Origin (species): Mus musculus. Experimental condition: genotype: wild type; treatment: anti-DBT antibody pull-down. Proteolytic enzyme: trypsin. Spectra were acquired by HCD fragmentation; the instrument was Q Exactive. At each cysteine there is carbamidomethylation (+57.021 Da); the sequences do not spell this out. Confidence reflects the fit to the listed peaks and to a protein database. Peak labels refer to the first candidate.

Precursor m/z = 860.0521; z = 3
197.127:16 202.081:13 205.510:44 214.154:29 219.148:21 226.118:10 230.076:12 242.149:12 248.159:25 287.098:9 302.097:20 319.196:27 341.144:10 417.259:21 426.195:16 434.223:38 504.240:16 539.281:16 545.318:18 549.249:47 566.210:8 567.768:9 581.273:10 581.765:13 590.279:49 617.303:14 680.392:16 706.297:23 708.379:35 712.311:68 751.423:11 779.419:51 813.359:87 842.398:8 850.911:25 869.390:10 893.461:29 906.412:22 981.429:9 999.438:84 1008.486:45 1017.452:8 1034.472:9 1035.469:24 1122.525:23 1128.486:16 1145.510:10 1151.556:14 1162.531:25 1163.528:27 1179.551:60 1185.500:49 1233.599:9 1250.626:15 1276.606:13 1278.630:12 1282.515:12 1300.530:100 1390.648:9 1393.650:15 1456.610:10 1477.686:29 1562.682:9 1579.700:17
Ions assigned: 1300.530 -> y11, 813.359 -> y7, 999.438 -> y8, 712.311 -> y6, 1179.551 -> b10, 779.419 -> b6, 590.279 -> b10^2+, 1185.500 -> y10, 549.249 -> y5, 1008.486 -> b8, 434.223 -> y4, 708.379 -> b5, 893.461 -> b7, 319.196 -> y3, 1163.528 -> b10-17 M+1, 248.159 -> y2, 1162.531 -> b10-17, 1122.525 -> b9, 302.097 -> int. DGE, 545.318 -> b4, 1579.700 -> b14, 1128.486 -> y9, 1393.650 -> b12, 1250.626 -> a11, 1151.556 -> a10, 581.765 -> b10-17^2+, 202.081 -> int. ND-28, 1282.515 -> y11-18, 1278.630 -> b11, 230.076 -> int. ND, 1145.510 -> y20^2+, 581.273 -> b10-18^2+, 1456.610 -> y13, 1562.682 -> b14-17, 287.098 -> int. DNG, 981.429 -> y8-18
Matches: {"[Acetyl]-VFKQYANDNGVDGEWTYDDATK": "leaning, 75%", "something unlisted": "doubtful, 25%"}
Observed mass: 2577.134 Da